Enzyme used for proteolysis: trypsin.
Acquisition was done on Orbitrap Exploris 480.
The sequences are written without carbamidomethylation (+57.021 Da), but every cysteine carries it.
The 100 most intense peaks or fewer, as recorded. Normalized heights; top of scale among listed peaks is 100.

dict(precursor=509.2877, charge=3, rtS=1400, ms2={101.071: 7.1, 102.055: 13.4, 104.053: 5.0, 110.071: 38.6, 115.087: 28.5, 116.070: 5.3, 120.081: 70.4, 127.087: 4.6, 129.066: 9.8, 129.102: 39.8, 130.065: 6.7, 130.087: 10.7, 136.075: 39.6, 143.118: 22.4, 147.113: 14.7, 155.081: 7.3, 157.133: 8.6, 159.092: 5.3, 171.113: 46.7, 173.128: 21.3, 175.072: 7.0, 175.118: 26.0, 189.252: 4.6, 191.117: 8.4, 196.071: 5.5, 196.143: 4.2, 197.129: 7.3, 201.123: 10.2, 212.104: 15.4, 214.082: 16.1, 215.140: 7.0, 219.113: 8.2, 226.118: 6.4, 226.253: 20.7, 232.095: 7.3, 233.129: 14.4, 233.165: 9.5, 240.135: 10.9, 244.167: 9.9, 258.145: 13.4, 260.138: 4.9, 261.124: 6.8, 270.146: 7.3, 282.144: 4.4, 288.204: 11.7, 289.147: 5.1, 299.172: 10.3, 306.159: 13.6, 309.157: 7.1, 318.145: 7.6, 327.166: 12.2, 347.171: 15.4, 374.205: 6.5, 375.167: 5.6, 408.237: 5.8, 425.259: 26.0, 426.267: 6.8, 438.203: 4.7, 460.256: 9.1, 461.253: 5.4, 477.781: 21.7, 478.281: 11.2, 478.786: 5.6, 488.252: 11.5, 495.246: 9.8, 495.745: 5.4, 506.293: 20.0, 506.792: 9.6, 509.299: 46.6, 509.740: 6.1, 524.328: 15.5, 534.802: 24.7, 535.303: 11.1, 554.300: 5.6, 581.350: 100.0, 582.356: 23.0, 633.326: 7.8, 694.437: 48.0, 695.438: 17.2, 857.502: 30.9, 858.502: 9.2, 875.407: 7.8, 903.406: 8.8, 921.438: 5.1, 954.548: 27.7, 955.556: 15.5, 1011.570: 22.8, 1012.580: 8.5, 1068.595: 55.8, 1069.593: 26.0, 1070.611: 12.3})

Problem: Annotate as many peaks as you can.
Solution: 175.118 y_1 +R, 288.204 y_2 +L, 425.259 y_3 +H, 524.328 y_4 +V, 581.350 y_5 +G, 694.437 y_6 +L, 857.502 y_7 +Y, 954.548 y_8 +P, 477.781 y_8^2, 1011.570 y_9 +G, 506.293 y_9^2, 1068.595 y_10 +G, 534.802 y_10^2, 171.113 b_2 +LG, 258.145 b_3 +S, 408.237 y_3-17, 240.135 b_3-18, 327.166 b_4-18, 554.300 b_7-18, 143.118 a_2, 127.087 int. GP-28, 155.081 int. GP, 173.128 int. SL-28, 175.072 int. SS, 201.123 int. SL, 212.104 int. GGP, 214.082 int. GSS-18, 232.095 int. GSS, 233.129 int. PY-28, 261.124 int. PY, 318.145 int. GPY, 374.205 int. PYL, 375.167 int. GGPY, 110.071 imm H, 136.075 imm Y, 478.281 y_8^2 isotope, 478.786 y_8^2 2nd isotope, 506.792 y_9^2 isotope, 535.303 y_10^2 isotope, 582.356 y_5 isotope, 695.438 y_6 isotope, 858.502 y_7 isotope, 955.556 y_8 isotope, 1012.580 y_9 isotope, 1069.593 y_10 isotope

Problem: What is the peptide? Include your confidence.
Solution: LGSSLGGPYLGVHLR
Estimated probability: 0.99
Alternative assignments: none close